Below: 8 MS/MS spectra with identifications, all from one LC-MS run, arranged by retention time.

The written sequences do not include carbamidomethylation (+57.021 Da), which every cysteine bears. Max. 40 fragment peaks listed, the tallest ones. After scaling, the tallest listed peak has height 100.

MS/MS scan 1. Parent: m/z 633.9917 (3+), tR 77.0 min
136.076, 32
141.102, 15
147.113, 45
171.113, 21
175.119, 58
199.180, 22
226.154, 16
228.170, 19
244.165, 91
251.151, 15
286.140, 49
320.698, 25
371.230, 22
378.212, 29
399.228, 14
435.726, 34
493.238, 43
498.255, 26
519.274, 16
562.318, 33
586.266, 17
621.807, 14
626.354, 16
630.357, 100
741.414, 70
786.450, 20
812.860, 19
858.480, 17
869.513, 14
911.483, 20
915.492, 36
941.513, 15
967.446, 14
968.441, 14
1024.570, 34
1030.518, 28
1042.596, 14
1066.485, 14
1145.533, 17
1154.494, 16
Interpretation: RVRLDDDDEGVPSSALR [firm]
Bonds covered: 8 of 16 | Residues the ladder does not order: R1-D5, P12-L16
Ions assigned:
| m/z | ion |
|---|---|
| 630.357 | y6 |
| 175.119 | y1 |
| 286.140 | EGV internal |
| 493.238 | b8²⁺ |
| 915.492 | y9 |
| 435.726 | b7²⁺ |
| 378.212 | b6²⁺ |
| 1030.518 | y10 |
| 320.698 | b5²⁺ |
| 786.450 | y8 |
| 1145.533 | y11 |
| 586.266 | b10²⁺ |
| 968.441 | b8-NH3 |

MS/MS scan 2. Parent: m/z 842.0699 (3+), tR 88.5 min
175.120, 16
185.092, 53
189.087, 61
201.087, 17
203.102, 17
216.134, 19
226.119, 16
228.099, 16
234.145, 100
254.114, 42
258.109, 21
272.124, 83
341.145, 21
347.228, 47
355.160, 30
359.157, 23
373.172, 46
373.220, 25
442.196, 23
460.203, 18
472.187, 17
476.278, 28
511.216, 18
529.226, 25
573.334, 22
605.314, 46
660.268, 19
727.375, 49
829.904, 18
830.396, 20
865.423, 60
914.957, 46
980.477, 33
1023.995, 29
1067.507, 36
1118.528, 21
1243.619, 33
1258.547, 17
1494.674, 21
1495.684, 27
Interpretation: TSTTSSMVASAEQPRGNVDEELSK [firm]
Bonds covered: 12 of 23 | Residues the ladder does not order: T1-S2, S10-Q13, P14-D19, S23-K24
Ions assigned:
| m/z | ion |
|---|---|
| 234.145 | y2 |
| 272.124 | b3-H2O |
| 189.087 | b2 |
| 865.423 | y16²⁺ |
| 185.092 | TT-H2O internal |
| 347.228 | y3 |
| 373.172 | b4-H2O |
| 914.957 | y17²⁺ |
| 605.314 | y5 |
| 1067.507 | y20²⁺ |
| 980.477 | y18²⁺ |
| 1243.619 | y11 |
| 355.160 | EQP internal |
| 1023.995 | y19²⁺ |
| 476.278 | y4 |
| 359.157 | ASAE internal |
| 258.109 | EQ internal |
| 216.134 | y2-H2O |
| 829.904 | y15²⁺ |
| 460.203 | b5-H2O |
| 203.102 | TT internal |
| 201.087 | AE internal |
| 226.119 | QP internal |

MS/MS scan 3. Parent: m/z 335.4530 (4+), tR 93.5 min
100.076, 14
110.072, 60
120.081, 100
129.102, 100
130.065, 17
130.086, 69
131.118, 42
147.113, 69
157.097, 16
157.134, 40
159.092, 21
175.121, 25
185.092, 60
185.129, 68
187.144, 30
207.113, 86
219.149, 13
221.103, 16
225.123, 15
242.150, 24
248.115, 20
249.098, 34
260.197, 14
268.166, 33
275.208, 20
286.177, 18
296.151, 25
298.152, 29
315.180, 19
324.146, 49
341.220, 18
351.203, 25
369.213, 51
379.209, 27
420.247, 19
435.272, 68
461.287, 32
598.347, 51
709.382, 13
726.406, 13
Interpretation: LATTILQHWKK [firm]
Bonds covered: 8 of 10 | Residues the ladder does not order: L1-A2, T4-I5
Ions assigned:
| m/z | ion |
|---|---|
| 129.102 | y1-H2O |
| 130.086 | y1-NH3 |
| 147.113 | y1 |
| 185.129 | b2 |
| 110.072 | imm(H) |
| 598.347 | y4 |
| 369.213 | b4-H2O |
| 157.134 | a2 |
| 268.166 | b3-H2O |
| 461.287 | y3 |
| 379.209 | LQH internal |
| 159.092 | imm(W) |
| 275.208 | y2 |
| 420.247 | y6²⁺ |
| 286.177 | b3 |
| 709.382 | y5-NH3 |
| 726.406 | y5 |

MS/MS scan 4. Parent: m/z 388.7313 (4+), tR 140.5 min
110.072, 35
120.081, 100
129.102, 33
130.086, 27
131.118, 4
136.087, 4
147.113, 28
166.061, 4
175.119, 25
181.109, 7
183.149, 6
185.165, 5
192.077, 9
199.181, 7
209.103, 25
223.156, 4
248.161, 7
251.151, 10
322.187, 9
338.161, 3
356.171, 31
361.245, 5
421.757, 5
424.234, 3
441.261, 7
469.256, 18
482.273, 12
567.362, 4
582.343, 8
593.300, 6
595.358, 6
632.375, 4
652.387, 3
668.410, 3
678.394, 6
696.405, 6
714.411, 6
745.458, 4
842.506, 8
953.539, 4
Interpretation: FAHLLQPIRDLTK [firm]
Bonds covered: 9 of 12 | Residues the ladder does not order: F1-H3, R9-D10
Ions assigned:
| m/z | ion |
|---|---|
| 120.081 | imm(F) |
| 110.072 | imm(H) |
| 129.102 | y1-H2O |
| 356.171 | b3 |
| 147.113 | y1 |
| 130.086 | y1-NH3 |
| 209.103 | AH internal |
| 469.256 | b4 |
| 482.273 | PIRD internal |
| 251.151 | HL internal |
| 322.187 | AHL internal |
| 842.506 | y7 |
| 582.343 | b5 |
| 248.161 | y2 |
| 181.109 | AH-CO internal |
| 441.261 | a4 |
| 696.405 | PIRDLT internal |
| 595.358 | PIRDL internal |
| 421.757 | y7²⁺ |
| 361.245 | y3 |
| 632.375 | y5 |
| 745.458 | y6 |
| 953.539 | y8-NH3 |
| 223.156 | HL-CO internal |
| 338.161 | b3-H2O |

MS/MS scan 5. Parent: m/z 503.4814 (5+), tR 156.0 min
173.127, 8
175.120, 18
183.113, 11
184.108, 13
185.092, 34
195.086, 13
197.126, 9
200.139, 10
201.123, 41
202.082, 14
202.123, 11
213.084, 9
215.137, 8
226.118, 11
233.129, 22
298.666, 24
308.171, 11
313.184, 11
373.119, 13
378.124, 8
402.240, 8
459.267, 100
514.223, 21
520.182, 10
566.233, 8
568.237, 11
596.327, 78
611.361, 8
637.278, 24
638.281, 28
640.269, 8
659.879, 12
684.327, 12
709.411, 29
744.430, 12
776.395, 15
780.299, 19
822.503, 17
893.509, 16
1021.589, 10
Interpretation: QTTSNLGHLNKPSIQALIHGLNR selected as M+1 [good]
Bonds covered: 9 of 22 | Residues the ladder does not order: Q1-K11, S13-I14, Q15-A16, L21-N22
Ions assigned:
| m/z | ion |
|---|---|
| 459.267 | y4 |
| 596.327 | y5 |
| 201.123 | SI internal |
| 185.092 | PS internal |
| 709.411 | y6 |
| 298.666 | y5²⁺ |
| 514.223 | b5-H2O |
| 175.120 | y1 |
| 822.503 | y7 |
| 202.082 | SN internal |
| 195.086 | GH internal |
| 659.879 | y12²⁺ |
| 684.327 | b7-H2O |
| 308.171 | LGH internal |
| 183.113 | SI-H2O internal |
| 1021.589 | y9 |
| 213.084 | b2-NH3 |
| 402.240 | y3 |
| 611.361 | y11²⁺ |
| 173.127 | SI-CO internal |

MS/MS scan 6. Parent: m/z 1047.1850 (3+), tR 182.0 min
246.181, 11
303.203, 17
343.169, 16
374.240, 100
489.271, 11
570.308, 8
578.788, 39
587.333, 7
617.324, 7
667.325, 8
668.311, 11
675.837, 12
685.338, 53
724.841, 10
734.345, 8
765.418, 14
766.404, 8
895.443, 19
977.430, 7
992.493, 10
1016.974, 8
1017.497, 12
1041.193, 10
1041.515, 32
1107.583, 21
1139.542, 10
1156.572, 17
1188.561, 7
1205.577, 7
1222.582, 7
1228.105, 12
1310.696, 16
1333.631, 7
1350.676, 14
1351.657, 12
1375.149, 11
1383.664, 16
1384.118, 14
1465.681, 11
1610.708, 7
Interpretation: GRRAEDGSVIDYELIDQDARDLYDAGVK [good]
Bonds covered: 13 of 27 | Residues the ladder does not order: G1-E5, G7-D11, Y12-E13, A19-D21, L22-Y23, V27-K28
Ions assigned:
| m/z | ion |
|---|---|
| 374.240 | y4 |
| 685.338 | b6 |
| 578.788 | b11²⁺ |
| 1041.515 | p-NH3³⁺ |
| 1107.583 | y10 |
| 895.443 | b16²⁺ |
| 303.203 | y3 |
| 1156.572 | b11 |
| 343.169 | b6²⁺ |
| 1383.664 | b24²⁺ |
| 765.418 | y7 |
| 1350.676 | y12 |
| 675.837 | y12²⁺ |
| 1228.105 | y22²⁺ |
| 668.311 | b6-NH3 |
| 489.271 | y5 |
| 246.181 | y2 |
| 1465.681 | y13 |
| 1375.149 | b24-NH3²⁺ |
| 992.493 | y17²⁺ |
| 724.841 | b13²⁺ |
| 1139.542 | b11-NH3 |
| 1041.193 | p-H2O³⁺ |
| 667.325 | b6-H2O |
| 1016.974 | b18²⁺ |
| 570.308 | b5 |
| 1333.631 | y12-NH3 |
| 1222.582 | y11 |
| 1205.577 | y11-NH3 |

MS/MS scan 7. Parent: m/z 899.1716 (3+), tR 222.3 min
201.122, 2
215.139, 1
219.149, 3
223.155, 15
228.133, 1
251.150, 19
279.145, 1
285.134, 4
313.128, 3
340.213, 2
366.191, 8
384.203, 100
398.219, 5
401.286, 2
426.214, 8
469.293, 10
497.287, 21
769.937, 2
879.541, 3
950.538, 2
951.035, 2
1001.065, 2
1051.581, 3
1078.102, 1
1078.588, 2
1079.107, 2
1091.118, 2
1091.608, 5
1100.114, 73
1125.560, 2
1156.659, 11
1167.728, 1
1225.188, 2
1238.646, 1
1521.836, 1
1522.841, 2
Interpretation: VFHLPTTTFIGGQESALPLREIIR [good]
Bonds covered: 9 of 23 | Residues the ladder does not order: V1-F2, T8-I10, G11-E14, S15-E21, I22-R24
Ions assigned:
| m/z | ion |
|---|---|
| 384.203 | b3 |
| 1100.114 | y20²⁺ |
| 497.287 | b4 |
| 251.150 | HL internal |
| 223.155 | HL-CO internal |
| 1156.659 | y21²⁺ |
| 469.293 | a4 |
| 366.191 | b3-H2O |
| 398.219 | FHL internal |
| 1091.608 | y20-NH3²⁺ |
| 285.134 | FH internal |
| 219.149 | a2 |
| 879.541 | y7-NH3 |
| 1051.581 | y19²⁺ |
| 1091.118 | y20-H2O²⁺ |
| 951.035 | y17²⁺ iso1 |
| 401.286 | y3 |
| 1225.188 | y22²⁺ |
| 1522.841 | y14-NH3 iso1 |
| 950.538 | y17²⁺ |
| 1001.065 | y18²⁺ |
| 769.937 | y14²⁺ |
| 1167.728 | y10 |
| 1521.836 | y14-NH3 |
| 228.133 | IGG internal |

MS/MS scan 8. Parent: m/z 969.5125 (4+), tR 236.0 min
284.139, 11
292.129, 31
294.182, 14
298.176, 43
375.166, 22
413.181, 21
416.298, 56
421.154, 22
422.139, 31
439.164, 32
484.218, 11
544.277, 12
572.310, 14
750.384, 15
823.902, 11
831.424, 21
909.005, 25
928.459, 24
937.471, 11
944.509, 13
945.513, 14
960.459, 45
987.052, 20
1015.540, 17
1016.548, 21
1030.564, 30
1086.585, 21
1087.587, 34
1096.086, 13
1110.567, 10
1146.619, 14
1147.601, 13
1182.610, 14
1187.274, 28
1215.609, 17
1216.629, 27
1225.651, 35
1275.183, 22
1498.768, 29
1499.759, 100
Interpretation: LTTPTYGDLNHLVSATMSGVTTSLRFPGQLNADLRK [good]
Bonds covered: 9 of 35 | Residues the ladder does not order: L1-T3, P4-L12, S14-A15, G19-V20, T21-D33, L34-K36
Ions assigned:
| m/z | ion |
|---|---|
| 416.298 | y3 |
| 298.176 | b3-H2O |
| 1225.651 | y23²⁺ |
| 1087.587 | y20-NH3²⁺ |
| 1030.564 | y19²⁺ |
| 1187.274 | y33³⁺ |
| 1216.629 | y23-H2O²⁺ |
| 909.005 | y16²⁺ |
| 1275.183 | y24²⁺ |
| 987.052 | y18²⁺ |
| 1146.619 | y21²⁺ |
| 1096.086 | y20²⁺ |
Further peaks fit a co-eluting peptide: QYM[Oxidation]PWEAALSSLSYFK (2+, m/z 968.96): b2 292.129, y2 294.182, b3 439.164, y4 544.277, y7 831.424, y8 944.509, y9 1015.540, y10 1086.585

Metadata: Source species: Homo sapiens. Experimental condition: material: cell line; strain: OVKATE. Proteins were proteolysed with trypsin. Fragmentation technique: HCD.